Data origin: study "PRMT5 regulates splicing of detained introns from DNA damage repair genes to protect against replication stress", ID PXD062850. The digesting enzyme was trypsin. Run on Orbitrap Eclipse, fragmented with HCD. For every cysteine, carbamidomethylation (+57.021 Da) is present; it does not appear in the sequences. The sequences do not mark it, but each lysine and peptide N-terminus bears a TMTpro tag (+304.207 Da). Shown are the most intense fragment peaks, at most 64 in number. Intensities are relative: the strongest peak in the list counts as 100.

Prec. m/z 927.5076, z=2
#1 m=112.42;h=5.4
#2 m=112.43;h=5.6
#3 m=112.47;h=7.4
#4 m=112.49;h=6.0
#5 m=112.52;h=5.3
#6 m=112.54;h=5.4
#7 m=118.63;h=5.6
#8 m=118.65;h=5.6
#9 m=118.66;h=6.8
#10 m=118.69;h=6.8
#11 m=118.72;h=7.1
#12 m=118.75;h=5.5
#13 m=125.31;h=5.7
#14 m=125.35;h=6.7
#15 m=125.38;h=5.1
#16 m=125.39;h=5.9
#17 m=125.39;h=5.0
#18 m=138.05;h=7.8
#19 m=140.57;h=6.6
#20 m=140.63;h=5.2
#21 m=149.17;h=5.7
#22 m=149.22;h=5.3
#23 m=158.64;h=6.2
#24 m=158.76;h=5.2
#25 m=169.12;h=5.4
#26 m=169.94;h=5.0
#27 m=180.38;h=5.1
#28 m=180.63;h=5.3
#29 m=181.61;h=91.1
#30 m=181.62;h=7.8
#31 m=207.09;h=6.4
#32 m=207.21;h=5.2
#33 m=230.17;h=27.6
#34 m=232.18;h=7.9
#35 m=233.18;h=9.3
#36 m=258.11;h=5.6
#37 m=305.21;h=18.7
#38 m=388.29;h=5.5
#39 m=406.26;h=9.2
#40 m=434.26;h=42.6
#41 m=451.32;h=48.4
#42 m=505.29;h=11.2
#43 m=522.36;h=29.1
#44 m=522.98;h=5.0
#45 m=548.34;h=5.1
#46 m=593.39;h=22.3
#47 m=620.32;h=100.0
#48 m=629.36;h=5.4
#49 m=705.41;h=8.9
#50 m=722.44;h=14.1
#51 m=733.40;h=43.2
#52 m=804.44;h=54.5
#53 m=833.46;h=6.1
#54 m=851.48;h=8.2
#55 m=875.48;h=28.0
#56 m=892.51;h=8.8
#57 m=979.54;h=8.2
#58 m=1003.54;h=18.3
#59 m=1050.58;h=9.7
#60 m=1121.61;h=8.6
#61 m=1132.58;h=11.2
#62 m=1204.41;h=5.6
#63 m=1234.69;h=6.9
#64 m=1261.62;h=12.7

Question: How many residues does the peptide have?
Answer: 12 residues long.

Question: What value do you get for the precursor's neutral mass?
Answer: Mass (neutral) 1853.001 Da, computed as (m/z − 1.00728) × 2.

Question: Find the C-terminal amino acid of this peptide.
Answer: It is lysine (K).

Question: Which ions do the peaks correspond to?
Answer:
mz,ion
451.32,y1
522.36,y2
593.39,y3
722.44,y4
851.48,y5
979.54,y6
1050.58,y7
1121.61,y8
1234.69,y9
434.26,b1
505.29,b2
620.32,b3
733.40,b4
804.44,b5
875.48,b6
1003.54,b7
1132.58,b8
1261.62,b9
705.41,y4-NH3
833.46,y5-H2O
406.26,a1
258.11,internal-QE
305.21,tag ion

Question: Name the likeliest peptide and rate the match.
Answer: EADLAAQEEAAK
ID confidence: firm